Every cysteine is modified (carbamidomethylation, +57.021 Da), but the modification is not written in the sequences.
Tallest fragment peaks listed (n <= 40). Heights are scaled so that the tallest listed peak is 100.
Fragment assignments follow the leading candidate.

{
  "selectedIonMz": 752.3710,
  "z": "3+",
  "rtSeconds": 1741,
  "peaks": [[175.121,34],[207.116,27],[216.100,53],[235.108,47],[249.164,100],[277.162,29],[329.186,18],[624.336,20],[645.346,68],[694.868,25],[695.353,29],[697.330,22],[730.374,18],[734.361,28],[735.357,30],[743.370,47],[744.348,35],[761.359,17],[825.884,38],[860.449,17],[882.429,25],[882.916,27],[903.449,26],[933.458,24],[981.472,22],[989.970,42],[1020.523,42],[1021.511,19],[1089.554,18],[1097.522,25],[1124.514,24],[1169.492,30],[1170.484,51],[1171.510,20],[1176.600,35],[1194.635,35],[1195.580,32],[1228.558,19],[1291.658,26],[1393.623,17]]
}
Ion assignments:
y1+ +R	175.121
y5+	645.346
y8+ +CSK	1020.523
y11++ +CNV	697.330
y12++ +Q	761.359
y13++ +E	825.884
y14++ +L	882.429
y16++ +NT	989.970
b2+ +YI	277.162
y16-NH3++	981.472
a2+	249.164
INT internal	329.186
Likeliest peptide: YINTLEQCNVCSKPIMER (good, 90%)
PTMs: only the fixed ones; Calculated mass: 2254.0544 Da; Mass error: +16.3 ppm; Backbone bonds with an ion: 8 of 17; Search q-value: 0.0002; Protein: Lipoma-preferred partner (LPP, Q93052); Organism: Homo sapiens; Termini: one end was not made by the enzyme; Residues the ladder does not order: Y1-I2, N3-T4, C8-V10, C11-K13, P14-E17

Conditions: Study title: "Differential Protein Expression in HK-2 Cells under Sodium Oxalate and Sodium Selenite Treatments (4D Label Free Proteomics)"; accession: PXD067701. The sample analysed here came from Homo sapiens. The sample: strain: HK-2; material: cells. The digest was prepared with trypsin. Recorded with HCD fragmentation (instrument: Q Exactive).